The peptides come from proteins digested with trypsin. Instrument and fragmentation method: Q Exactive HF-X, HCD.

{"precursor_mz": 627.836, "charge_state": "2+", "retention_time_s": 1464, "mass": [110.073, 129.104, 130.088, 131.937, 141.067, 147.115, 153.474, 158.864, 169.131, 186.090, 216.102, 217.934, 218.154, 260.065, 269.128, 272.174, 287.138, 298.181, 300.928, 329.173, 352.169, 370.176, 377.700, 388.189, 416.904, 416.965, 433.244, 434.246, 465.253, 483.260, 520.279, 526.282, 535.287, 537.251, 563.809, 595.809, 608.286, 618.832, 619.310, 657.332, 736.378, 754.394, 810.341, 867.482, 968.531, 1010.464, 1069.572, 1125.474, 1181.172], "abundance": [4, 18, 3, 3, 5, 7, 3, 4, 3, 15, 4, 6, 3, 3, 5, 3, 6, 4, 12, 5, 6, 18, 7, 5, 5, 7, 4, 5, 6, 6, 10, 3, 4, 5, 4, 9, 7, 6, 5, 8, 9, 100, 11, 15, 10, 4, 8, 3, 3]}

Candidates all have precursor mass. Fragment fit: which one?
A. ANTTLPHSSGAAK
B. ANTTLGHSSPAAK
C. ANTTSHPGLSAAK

A

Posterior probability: 99%
Matched peaks: [(147.115, "y1"), (218.154, "y2"), (433.244, "y5"), (520.279, "y6"), (657.332, "y7"), (329.173, "y7²⁺"), (754.394, "y8"), (377.700, "y8²⁺"), (867.482, "y9"), (434.246, "y9²⁺"), (968.531, "y10"), (1069.572, "y11"), (535.287, "y11²⁺"), (186.090, "b2"), (287.138, "b3"), (388.189, "b4"), (129.104, "y1-H2O"), (130.088, "y1-NH3"), (736.378, "y8-H2O"), (526.282, "y11-H2O²⁺"), (269.128, "b3-H2O"), (370.176, "b4-H2O"), (483.260, "b5-H2O"), (618.832, "parent-H2O²⁺"), (619.310, "parent-NH3²⁺"), (216.102, "internal NT"), (537.251, "internal PHSSGA"), (110.073, "immonium H")]